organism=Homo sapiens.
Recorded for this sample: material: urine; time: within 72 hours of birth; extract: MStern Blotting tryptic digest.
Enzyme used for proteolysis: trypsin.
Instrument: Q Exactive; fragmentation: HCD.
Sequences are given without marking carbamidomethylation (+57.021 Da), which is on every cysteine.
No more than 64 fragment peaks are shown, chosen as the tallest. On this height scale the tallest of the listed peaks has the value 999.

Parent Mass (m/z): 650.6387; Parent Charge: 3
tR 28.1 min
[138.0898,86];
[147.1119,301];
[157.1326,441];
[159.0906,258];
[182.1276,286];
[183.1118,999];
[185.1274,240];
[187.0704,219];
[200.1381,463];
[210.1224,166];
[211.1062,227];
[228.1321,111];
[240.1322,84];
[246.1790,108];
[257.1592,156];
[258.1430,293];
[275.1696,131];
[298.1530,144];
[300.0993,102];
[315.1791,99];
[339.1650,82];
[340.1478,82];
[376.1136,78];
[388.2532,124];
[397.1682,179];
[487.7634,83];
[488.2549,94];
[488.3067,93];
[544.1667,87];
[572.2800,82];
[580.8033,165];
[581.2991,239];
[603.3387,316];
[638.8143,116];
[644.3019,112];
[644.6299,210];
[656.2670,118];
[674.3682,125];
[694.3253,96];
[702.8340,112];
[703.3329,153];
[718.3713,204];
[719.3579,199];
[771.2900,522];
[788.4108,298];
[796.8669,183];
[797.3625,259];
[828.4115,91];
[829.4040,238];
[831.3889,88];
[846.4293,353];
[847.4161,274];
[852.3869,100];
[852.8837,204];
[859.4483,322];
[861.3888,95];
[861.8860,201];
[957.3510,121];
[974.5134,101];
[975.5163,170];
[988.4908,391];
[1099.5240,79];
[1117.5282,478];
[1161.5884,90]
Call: QVEGMEDWKQ[Deamidated]DSQLQK
Posterior probability: 65%
Also possible: QVEGMEDWKQDSQLQK picked at isotope +1 (confidence 10%)
The 1 Da shift has two readings: isotope or deamidation.
Neutral mass: 1948.894 Da
Peak annotations for the first candidate: y1 (147.1119) | y2 (275.1696) | y2++ (138.0898) | y3 (388.2532) | y5 (603.3387) | y6 (718.3713) | y7 (847.4161) | y8 (975.5163) | y8++ (488.2549) | y9 (1161.5884) | y9++ (581.2991) | y10++ (638.8143) | y11++ (703.3329) | y13++ (797.3625) | y14++ (861.8860) | b2 (228.1321) | y2-H2O (257.1592) | y2-NH3 (258.1430) | y7-H2O (829.4040) | y11-H2O++ (694.3253) | y14-H2O++ (852.8837) | b2-H2O (210.1224) | b2-NH3 (211.1062) | b3-H2O (339.1650) | b3-NH3 (340.1478) | b4-NH3 (397.1682) | b6-H2O (656.2670) | b7-H2O (771.2900) | a2 (200.1381) | precursor-H2O+++ (644.6299) | internal EG (187.0704) | internal WK (315.1791) | internal MED (376.1136) | W immonium (159.0906)